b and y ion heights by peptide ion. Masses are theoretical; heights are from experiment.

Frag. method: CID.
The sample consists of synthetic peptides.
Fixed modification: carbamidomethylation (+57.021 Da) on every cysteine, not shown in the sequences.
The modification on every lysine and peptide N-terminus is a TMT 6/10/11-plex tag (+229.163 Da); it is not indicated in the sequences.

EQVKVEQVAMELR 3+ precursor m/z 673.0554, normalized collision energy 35
```text
    288.203	290 [y2]
    359.213	20 [b1]
    359.699	10 [y6++]
    417.246	10 [y3]
    472.302	120 [b4++]
    487.271	50 [b2]
    488.250	20 [y8++]
    521.837	110 [b5++]
    537.784	20 [y9++]
    548.286	20 [y4]
    586.340	140 [b3]
    619.323	80 [y5]
    650.387	250 [b7++]
    699.922	220 [b8++]
    716.413	60 [y10++]
    718.392	40 [y6]
    735.440	340 [b9++]
    765.947	20 [y11++]
    800.960	240 [b10++]
    829.977	140 [y12++]
    846.450	110 [y7]
    865.482	1000 [b11++]
    922.024	190 [b12++]
    975.493	60 [y8]
    1042.666	20 [b5]
    1074.561	30 [y9]
    1171.709	30 [b6]
```

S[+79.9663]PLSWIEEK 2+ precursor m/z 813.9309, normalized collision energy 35
```text
    376.276	300 [y1]
    397.169	420 [b1]
    494.221	20 [b2]
    505.318	160 [y2]
    567.324	40 [y7++]
    607.305	160 [b3]
    615.850	40 [y8++]
    634.361	260 [y3]
    694.337	40 [b4]
    747.445	240 [y4]
    933.524	340 [y5]
    993.501	60 [b6]
    1020.556	240 [y6]
    1122.543	60 [b7]
    1133.640	20 [y7]
    1230.693	1000 [y8]
    1251.586	80 [b8]
```

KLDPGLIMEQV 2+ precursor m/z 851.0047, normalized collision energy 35
```text
    485.310	20 [b5++]
    506.228	30 [y4]
    541.852	150 [b6++]
    587.428	50 [b1]
    598.394	240 [b7++]
    619.312	20 [y5]
    663.915	170 [b8++]
    700.512	50 [b2]
    728.436	380 [b9++]
    732.396	10 [y6]
    792.465	430 [b10++]
    815.539	1000 [b3]
    886.470	380 [y8]
    969.613	20 [b5]
    1082.697	80 [b6]
    1114.581	10 [y10]
    1195.781	100 [b7]
    1326.822	40 [b8]
    1455.865	40 [b9]
```

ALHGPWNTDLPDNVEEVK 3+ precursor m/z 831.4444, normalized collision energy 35
```text
    301.207	30 [b1]
    376.276	200 [y1]
    414.291	60 [b2]
    446.256	50 [b6++]
    475.344	160 [y2]
    503.277	150 [b7++]
    551.350	230 [b3]
    553.801	60 [b8++]
    579.814	320 [y8++]
    604.387	230 [y3]
    608.372	90 [b4]
    611.314	1000 [b9++]
    636.356	110 [y9++]
    667.856	990 [b10++]
    716.383	100 [b11++]
    733.429	690 [y4]
    773.896	270 [b12++]
    801.415	10 [y12++]
    880.452	600 [b14++]
    891.504	40 [b6]
    942.981	30 [y14++]
    944.973	200 [b15++]
    946.541	220 [y6]
    971.491	100 [y15++]
    1005.547	40 [b7]
    1009.495	230 [b16++]
    1040.021	20 [y16++]
    1059.029	230 [b17++]
    1061.568	60 [y7]
    1158.620	820 [y8]
    1221.621	120 [b9]
    1271.704	110 [y9]
    1334.705	320 [b10]
    1386.731	40 [y10]
    1487.779	20 [y11]
```